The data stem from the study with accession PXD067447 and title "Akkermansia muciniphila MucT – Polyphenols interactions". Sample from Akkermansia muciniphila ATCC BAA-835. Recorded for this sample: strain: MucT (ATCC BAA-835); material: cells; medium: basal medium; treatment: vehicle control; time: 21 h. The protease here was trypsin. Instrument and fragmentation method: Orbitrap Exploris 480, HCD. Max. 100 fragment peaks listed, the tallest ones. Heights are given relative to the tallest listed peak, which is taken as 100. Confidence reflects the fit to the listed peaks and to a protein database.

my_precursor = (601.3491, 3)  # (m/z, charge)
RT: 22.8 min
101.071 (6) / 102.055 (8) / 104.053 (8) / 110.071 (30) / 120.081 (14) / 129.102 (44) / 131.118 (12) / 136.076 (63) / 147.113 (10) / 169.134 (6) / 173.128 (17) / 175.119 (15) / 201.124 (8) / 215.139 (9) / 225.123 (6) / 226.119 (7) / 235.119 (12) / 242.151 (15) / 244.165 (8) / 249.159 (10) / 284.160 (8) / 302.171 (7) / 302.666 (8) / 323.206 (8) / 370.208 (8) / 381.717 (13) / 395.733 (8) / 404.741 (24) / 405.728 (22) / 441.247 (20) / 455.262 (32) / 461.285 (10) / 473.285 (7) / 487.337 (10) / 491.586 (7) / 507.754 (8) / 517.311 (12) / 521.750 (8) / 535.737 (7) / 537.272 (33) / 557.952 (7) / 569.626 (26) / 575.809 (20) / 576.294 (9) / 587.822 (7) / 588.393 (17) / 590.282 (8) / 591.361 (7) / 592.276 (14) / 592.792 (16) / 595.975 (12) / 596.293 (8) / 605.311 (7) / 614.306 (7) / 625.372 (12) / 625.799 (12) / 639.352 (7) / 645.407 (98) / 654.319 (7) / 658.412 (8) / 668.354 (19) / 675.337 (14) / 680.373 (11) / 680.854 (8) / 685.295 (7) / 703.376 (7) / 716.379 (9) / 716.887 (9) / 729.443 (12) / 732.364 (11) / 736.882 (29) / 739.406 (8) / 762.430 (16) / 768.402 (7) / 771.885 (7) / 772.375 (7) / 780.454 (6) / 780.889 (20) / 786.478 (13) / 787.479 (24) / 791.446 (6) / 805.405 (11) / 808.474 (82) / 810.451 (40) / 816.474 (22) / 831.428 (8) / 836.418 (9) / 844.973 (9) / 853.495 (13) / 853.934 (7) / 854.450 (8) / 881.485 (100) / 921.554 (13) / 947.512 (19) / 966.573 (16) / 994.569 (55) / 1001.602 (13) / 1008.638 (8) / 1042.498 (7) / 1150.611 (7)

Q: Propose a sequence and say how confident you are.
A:
  IEARPTAAALYGTALRK: 99%

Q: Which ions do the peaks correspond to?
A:
102.055  Imm-E
129.102  y1-18
136.076  Imm-Y
147.113  y1
215.139  a2
225.123  b2-18
323.206  y6(2+)
370.208  b7(2+)
395.733  y7-18(2+)
404.741  y7(2+)
405.728  b8(2+)
441.247  b9(2+)
461.285  y8(2+)
487.337  y4
588.393  y5
645.407  y6
739.406  b7
780.454  y15(2+)
791.446  y7-17
808.474  y7
810.451  b8
844.973  y16(2+)
853.495  a9
881.485  b9
921.554  y8
966.573  a10
994.569  b10

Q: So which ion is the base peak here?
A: m/z 881.485 is b9: the first 9 residues (IEARPTAAA), charge 1+.